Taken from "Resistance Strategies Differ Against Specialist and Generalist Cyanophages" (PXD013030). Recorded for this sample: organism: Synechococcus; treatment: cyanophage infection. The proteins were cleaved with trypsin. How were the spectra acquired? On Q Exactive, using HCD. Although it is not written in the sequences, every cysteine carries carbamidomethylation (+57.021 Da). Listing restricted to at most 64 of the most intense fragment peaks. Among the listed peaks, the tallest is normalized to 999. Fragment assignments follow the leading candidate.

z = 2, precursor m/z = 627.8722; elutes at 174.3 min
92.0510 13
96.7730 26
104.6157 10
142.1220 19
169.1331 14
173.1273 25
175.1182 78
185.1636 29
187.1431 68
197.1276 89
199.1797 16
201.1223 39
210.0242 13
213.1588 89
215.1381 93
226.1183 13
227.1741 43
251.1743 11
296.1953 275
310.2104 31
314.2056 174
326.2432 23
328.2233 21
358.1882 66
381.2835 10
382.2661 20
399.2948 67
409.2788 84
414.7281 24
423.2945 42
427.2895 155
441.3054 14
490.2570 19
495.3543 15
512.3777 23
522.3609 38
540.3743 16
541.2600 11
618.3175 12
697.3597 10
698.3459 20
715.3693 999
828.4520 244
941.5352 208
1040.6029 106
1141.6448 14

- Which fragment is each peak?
  715.3693: y6, 296.1953: b3-H2O, 828.4520: y7, 941.5352: y8, 314.2056: b3, 427.2895: b4, 1040.6029: y9, 215.1381: b2, 197.1276: b2-H2O, 213.1588: int(VL), 409.2788: b4-H2O, 175.1182: y1, 187.1431: a2, 399.2948: a4, 358.1882: y6²⁺, 227.1741: int(LL), 423.2945: int(VLLP), 201.1223: int(TV), 522.3609: b5-H2O, 185.1636: int(VL-CO), 173.1273: int(TV-CO), 414.7281: y7²⁺, 326.2432: int(VLL), 512.3777: a5, 698.3459: y6-NH3, 490.2570: y4, 540.3743: b5, 199.1797: int(LL-CO), 1141.6448: y10, 226.1183: int(PQ), 618.3175: y5, 541.2600: int(PQSLD), 697.3597: y6-H2O

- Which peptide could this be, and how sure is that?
  LTVLLPQSLDR
Confidence: 95%

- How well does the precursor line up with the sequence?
  Theoretical m/z = 627.8744, thus error = -3.6 ppm.

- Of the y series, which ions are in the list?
  y1, y4, y5, y6, y7, y8, y9 and y10.